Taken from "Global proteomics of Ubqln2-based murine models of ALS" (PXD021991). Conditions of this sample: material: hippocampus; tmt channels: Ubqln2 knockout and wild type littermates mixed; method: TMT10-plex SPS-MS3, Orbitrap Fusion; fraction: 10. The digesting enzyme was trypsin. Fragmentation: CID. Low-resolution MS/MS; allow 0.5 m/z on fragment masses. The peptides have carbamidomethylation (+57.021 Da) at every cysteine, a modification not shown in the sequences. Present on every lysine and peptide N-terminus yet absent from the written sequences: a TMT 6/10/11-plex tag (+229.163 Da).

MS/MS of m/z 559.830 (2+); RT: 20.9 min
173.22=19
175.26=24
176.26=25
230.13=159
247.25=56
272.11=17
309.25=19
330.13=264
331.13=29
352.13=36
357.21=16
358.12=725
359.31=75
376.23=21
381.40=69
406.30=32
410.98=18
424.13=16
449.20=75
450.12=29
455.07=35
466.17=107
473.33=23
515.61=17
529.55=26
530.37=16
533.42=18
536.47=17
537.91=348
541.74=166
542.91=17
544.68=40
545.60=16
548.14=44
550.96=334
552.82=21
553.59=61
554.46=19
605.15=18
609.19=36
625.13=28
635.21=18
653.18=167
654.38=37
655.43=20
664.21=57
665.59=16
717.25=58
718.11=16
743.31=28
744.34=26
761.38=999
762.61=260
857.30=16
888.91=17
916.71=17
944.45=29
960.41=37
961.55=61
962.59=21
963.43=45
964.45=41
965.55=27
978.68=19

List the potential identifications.
QPPTPPPR
Conf.: 0.95

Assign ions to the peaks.
ion	m/z
y_2 +PR	272.11
y_4 +PP	466.17
y_6 +PT	664.21
y_7 +P	761.38
b_1 +Q	358.12
b_2 +P	455.07
b_4 +PT	653.18
b_7 +PPP	944.45
y_3-NH3	352.13
y_4-NH3	449.20
y_7-H2O	743.31
a_1	330.13
prec-H2O²⁺	550.96
b_1 isotope	359.31
y_4-NH3 isotope	450.12

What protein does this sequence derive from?
Rho guanine nucleotide exchange factor 17 (ARHGEF17, Q96PE2, Homo sapiens), residues 167 to 174 (not unique: other genes encoding it, 1).

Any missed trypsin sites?
There are none.

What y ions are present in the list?
y2, y4, y6 and y7.

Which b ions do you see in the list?
b1, b2, b4 and b7.